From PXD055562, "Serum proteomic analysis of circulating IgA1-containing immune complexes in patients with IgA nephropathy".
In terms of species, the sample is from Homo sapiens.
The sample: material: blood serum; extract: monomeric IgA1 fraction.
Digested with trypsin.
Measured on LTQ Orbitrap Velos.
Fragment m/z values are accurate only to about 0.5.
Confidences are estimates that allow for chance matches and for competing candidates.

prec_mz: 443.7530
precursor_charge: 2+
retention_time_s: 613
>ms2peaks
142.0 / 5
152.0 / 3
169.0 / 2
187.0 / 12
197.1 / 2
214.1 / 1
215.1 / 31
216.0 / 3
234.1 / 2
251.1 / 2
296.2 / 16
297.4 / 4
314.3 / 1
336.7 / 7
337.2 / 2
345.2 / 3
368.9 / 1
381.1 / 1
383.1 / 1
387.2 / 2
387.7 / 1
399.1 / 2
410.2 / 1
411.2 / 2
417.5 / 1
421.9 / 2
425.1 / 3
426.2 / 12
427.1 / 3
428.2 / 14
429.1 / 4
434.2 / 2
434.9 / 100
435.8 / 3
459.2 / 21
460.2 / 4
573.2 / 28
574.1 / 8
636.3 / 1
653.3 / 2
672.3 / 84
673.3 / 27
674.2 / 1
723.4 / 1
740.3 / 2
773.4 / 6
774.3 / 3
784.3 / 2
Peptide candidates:
* LTVNPQSK: very high, 99%
Mods: none; Theoretical neutral mass: 885.4920 Da; Backbone bonds with an ion: 6 of 7; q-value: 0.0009; Protein: Inter-alpha-trypsin inhibitor heavy chain H1 (ITIH1, P19827); Position in protein: 150-157; Precursor neutral mass: 885.491 Da
Ion assignments: 187.0 -> a2; 197.1 -> b2-H2O; 215.1 -> b2; 234.1 -> y2; 296.2 -> b3-H2O; 336.7 -> y6++; 345.2 -> y3-NH3; 428.2 -> b4; 429.1 -> b4 isotope; 434.9 -> p-H2O++; 459.2 -> y4; 460.2 -> y4 isotope; 573.2 -> y5; 574.1 -> y5 isotope; 653.3 -> b6; 672.3 -> y6; 673.3 -> y6 isotope; 740.3 -> b7; 773.4 -> y7; 774.3 -> y7 isotope